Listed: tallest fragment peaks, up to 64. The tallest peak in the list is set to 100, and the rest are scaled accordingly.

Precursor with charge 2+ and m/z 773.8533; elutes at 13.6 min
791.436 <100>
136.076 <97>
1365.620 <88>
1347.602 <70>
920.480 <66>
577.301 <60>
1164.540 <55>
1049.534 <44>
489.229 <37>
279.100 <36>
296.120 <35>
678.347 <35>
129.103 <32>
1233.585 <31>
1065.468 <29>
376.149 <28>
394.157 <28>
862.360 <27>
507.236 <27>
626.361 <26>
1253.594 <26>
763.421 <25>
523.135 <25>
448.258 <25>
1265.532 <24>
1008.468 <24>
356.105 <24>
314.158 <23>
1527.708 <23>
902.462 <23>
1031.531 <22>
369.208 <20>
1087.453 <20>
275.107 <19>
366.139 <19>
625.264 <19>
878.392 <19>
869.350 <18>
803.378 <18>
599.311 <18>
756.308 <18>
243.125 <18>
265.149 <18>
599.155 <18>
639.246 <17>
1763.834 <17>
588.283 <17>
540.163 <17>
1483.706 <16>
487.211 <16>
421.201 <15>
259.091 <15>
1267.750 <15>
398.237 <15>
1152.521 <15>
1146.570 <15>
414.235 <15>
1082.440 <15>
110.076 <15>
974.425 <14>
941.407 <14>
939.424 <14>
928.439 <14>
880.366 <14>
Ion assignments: 791.436 -> b7; 136.076 -> immonium Y; 1365.620 -> b12; 1347.602 -> b12-H2O; 920.480 -> b8; 577.301 -> b5; 1164.540 -> b10; 1049.534 -> b9; 279.100 -> y2-NH3; 296.120 -> y2; 678.347 -> b6; 129.103 -> a2; 1233.585 -> b11-H2O; 376.149 -> internal YET-H2O; 394.157 -> internal YET; 448.258 -> b4; 902.462 -> b8-H2O; 1031.531 -> b9-H2O; 366.139 -> y3-NH3; 869.350 -> y7; 487.211 -> internal LEED; 259.091 -> internal EE; 1082.440 -> y9-NH3
Top candidate: VGKYETLEEDSNY
How sure: confident
Alternative assignments: nothing close
Molecular formula: C67H99N15O27 | Share of listed intensity explained: 54% | Protein: Carbohydrate sulfotransferase 11 (CHST11, Q9NPF2) | Taxon: Homo sapiens | Precursor neutral mass: 1545.692 Da

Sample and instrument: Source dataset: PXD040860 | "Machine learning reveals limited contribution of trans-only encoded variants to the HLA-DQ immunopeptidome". Species: Homo sapiens. Conditions of this sample: run type: fraction series; strain: IHW09093; material: HLA-homozygous B lymphoblastoid cells; medium: RPMI with 15% fetal bovine serum and sodium pyruvate; extract: HLA-DQ-bound peptides (SPVL3 antibody affinity eluate); fraction: RP-HPLC fraction 19. The peptides were measured without protease digestion. Which instrument? TripleTOF 5600.